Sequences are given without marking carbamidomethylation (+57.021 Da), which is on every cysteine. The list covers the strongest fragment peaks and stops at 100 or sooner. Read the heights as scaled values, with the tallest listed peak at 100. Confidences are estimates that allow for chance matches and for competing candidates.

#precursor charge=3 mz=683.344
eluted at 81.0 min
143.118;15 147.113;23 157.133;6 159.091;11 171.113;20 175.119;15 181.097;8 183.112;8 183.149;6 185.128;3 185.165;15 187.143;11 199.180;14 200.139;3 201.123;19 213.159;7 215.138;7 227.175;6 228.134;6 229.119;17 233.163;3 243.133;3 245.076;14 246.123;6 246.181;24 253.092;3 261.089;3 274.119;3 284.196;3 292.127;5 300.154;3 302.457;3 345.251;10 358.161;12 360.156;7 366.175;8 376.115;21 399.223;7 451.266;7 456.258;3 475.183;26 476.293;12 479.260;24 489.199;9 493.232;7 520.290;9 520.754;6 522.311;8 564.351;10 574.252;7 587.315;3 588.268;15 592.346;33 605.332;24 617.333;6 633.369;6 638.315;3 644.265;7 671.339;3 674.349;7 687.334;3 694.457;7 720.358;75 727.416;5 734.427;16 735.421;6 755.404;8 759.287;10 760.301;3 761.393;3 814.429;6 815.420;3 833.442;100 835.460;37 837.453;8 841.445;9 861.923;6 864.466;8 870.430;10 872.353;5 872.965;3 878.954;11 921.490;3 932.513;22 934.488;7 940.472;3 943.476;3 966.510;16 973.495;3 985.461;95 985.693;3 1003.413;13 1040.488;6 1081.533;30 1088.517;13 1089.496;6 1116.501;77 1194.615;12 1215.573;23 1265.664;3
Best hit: LIDHIYDDMVIDEMVVK, high
Formula: C91H146N20O29S2; Share of listed intensity explained: 61%; Cleavages seen: 14 of 16; Source protein: Dolichyl-diphosphooligosaccharide--protein glycosyltransferase subunit 1 (100116460, A0A7M7J4Z7); Observed mass: 2047.010 Da
Labelled peaks: 147.113 = y1; 246.181 = y2; 345.251 = y3; 476.293 = y4; 605.332 = y5; 720.358 = y6; 833.442 = y7; 932.513 = y8; 227.175 = b2; 479.260 = b4; 592.346 = b5; 755.404 = b6; 870.430 = b7; 985.461 = b8; 493.232 = b8++; 1116.501 = b9; 1215.573 = b10; 199.180 = a2; 451.266 = a4; 564.351 = a5; 727.416 = a6; 185.165 = int(VI-CO); 201.123 = int(ID-CO); 213.159 = int(VI); 229.119 = int(ID); 245.076 = int(DE); 253.092 = int(DH); 261.089 = int(EM); 358.161 = int(IDE); 360.156 = int(EMV); 366.175 = int(IDH); 376.115 = int(DEM); 475.183 = int(DEMV); 489.199 = int(IDEM)

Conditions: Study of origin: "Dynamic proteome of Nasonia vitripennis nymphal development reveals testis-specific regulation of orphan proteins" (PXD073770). The biological source of the sample is Nasonia vitripennis. Proteins were subjected to digestion with trypsin. The instrument used was Q Exactive HF.